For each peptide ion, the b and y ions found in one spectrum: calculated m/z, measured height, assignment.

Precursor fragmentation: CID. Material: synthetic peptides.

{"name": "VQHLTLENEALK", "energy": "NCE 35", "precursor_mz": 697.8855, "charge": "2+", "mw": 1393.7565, "peakList": [[228.134, 2, "b2"], [260.197, 3, "y2"], [331.234, 3, "y3"], [346.708, 3, "b6^2"], [365.193, 16, "b3"], [408.727, 1, "y7^2"], [460.277, 2, "y4"], [478.277, 9, "b4"], [568.291, 2, "b10^2"], [574.320, 7, "y5"], [579.325, 6, "b5"], [584.322, 100, "y10^2"], [624.833, 2, "b11^2"], [648.351, 5, "y11^2"], [703.362, 2, "y6"], [816.446, 14, "y7"], [821.452, 4, "b7"], [917.494, 47, "y8"], [1030.578, 21, "y9"], [1064.537, 3, "b9"], [1135.574, 8, "b10"], [1167.637, 17, "y10"], [1248.658, 5, "b11"]]}

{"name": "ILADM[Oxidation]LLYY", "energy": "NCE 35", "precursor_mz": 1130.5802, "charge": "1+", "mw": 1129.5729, "peakList": [[413.239, 2, "b4"], [560.275, 14, "b5"], [673.359, 35, "b6"], [718.348, 2, "y5"], [786.443, 57, "b7"], [833.375, 1, "y6"], [904.412, 11, "y7"], [949.506, 100, "b8"]]}

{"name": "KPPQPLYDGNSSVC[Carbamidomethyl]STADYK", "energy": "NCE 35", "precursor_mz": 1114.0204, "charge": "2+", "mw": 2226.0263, "peakList": [[310.176, 1, "y2"], [323.208, 1, "b3"], [425.203, 3, "y3"], [451.266, 4, "b4"], [496.240, 1, "y4"], [597.288, 3, "y5"], [599.299, 2, "b11^2"], [661.403, 2, "b6"], [684.320, 6, "y6"], [824.466, 7, "b7"], [840.365, 2, "y15^2"], [844.351, 11, "y7"], [888.891, 10, "y16^2"], [939.493, 46, "b8"], [943.419, 6, "y8"], [952.920, 1, "y17^2"], [959.436, 18, "b18^2"], [1001.447, 28, "y18^2"], [1030.451, 4, "y9"], [1040.968, 3, "b19^2"], [1049.973, 100, "y19^2"], [1117.483, 1, "y10"], [1197.590, 3, "b11"], [1231.526, 1, "y11"], [1284.622, 3, "b12"], [1288.547, 52, "y12"], [1383.690, 12, "b13"], [1403.574, 7, "y13"], [1543.721, 4, "b14"], [1566.638, 3, "y14"], [1630.753, 3, "b15"], [1679.722, 1, "y15"], [1731.801, 2, "b16"], [1776.775, 17, "y16"], [1802.838, 4, "b17"], [1904.833, 3, "y17"], [1917.865, 27, "b18"]]}

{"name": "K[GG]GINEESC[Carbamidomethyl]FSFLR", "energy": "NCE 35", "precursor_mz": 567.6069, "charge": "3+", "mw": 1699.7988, "peakList": [[175.119, 5, "y1"], [261.655, 1, "y4^2"], [288.203, 11, "y2"], [300.167, 1, "b2"], [328.672, 3, "b5^2"], [335.190, 13, "y5^2"], [393.193, 18, "b6^2"], [413.251, 8, "b3"], [415.205, 56, "y6^2"], [435.271, 38, "y3"], [436.709, 39, "b7^2"], [458.721, 44, "y7^2"], [516.724, 52, "b8^2"], [522.303, 100, "y4"], [523.242, 32, "y8^2"], [527.294, 13, "b4"], [587.763, 2, "y9^2"], [590.259, 41, "b9^2"], [633.775, 21, "b10^2"], [644.785, 6, "y10^2"], [656.336, 14, "b5"], [669.372, 90, "y5"], [701.327, 3, "y11^2"], [707.309, 8, "b11^2"], [729.838, 4, "y12^2"], [763.851, 19, "b12^2"], [785.379, 31, "b6"], [829.403, 29, "y6"], [872.411, 14, "b7"], [916.435, 25, "y7"], [1032.442, 5, "b8"], [1045.477, 1, "y8"]]}

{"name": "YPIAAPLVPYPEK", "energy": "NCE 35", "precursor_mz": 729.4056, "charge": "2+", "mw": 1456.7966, "peakList": [[261.123, 5, "b2"], [373.208, 10, "y3"], [374.207, 9, "b3"], [445.245, 11, "b4"], [471.768, 5, "y8^2"], [507.287, 2, "y9^2"], [516.282, 25, "b5"], [599.348, 1, "y11^2"], [633.324, 31, "y5"], [647.874, 16, "y12^2"], [825.487, 15, "b8"], [845.477, 2, "y7"], [922.540, 2, "b9"], [942.529, 100, "y8"], [1013.567, 32, "y9"], [1084.604, 36, "y10"], [1085.603, 25, "b10"], [1197.688, 13, "y11"], [1311.698, 1, "b12"]]}

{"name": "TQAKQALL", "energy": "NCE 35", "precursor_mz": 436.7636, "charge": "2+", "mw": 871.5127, "peakList": [[132.102, 9, "y1"], [215.126, 3, "b4^2"], [230.114, 46, "b2"], [245.186, 10, "y2"], [301.151, 12, "b3"], [314.674, 9, "b6^2"], [316.223, 3, "y3"], [371.216, 84, "b7^2"], [386.240, 3, "y7^2"], [444.282, 2, "y4"], [557.304, 4, "b5"], [572.377, 13, "y5"], [628.341, 32, "b6"], [643.414, 100, "y6"], [741.425, 65, "b7"]]}

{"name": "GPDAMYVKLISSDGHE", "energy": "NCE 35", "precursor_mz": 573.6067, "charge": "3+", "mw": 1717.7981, "peakList": [[229.088, 1, "y4^2"], [270.108, 10, "b3"], [285.119, 2, "y2"], [316.120, 5, "y6^2"], [341.146, 10, "b4"], [342.141, 8, "y3"], [372.662, 4, "y7^2"], [429.204, 4, "y8^2"], [431.710, 1, "b8^2"], [457.168, 10, "y4"], [472.186, 13, "b5"], [488.252, 11, "b9^2"], [493.251, 13, "y9^2"], [542.785, 21, "y10^2"], [544.200, 24, "y5"], [544.794, 36, "b10^2"], [588.310, 4, "b11^2"], [624.317, 54, "y11^2"], [631.232, 100, "y6"], [631.826, 40, "b12^2"], [635.249, 7, "b6"], [689.837, 69, "y12^2"], [717.850, 3, "b14^2"], [725.356, 38, "y13^2"], [734.318, 10, "b7"], [744.316, 16, "y7"], [782.869, 51, "y14^2"], [786.380, 35, "b15^2"], [857.400, 8, "y8"], [862.413, 5, "b8"], [975.497, 14, "b9"], [985.495, 2, "y9"], [1088.581, 3, "b10"]]}

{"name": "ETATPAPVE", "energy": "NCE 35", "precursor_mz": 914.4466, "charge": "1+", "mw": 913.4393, "peakList": [[344.182, 38, "y3"], [403.182, 1, "b4"], [415.219, 3, "y4"], [512.271, 100, "y5"], [571.272, 27, "b6"], [613.319, 14, "y6"], [684.356, 6, "y7"], [767.393, 26, "b8"]]}

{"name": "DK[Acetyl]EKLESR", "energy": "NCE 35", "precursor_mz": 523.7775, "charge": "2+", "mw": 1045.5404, "peakList": [[175.119, 6, "y1"], [262.151, 96, "y2"], [272.142, 1, "b4^2"], [286.140, 23, "b2"], [381.211, 1, "y6^2"], [391.194, 25, "y3"], [415.182, 33, "b3"], [466.264, 100, "y7^2"], [504.278, 42, "y4"], [543.277, 3, "b4"], [632.373, 46, "y5"], [656.361, 12, "b5"], [761.415, 54, "y6"], [785.404, 70, "b6"], [872.436, 4, "b7"]]}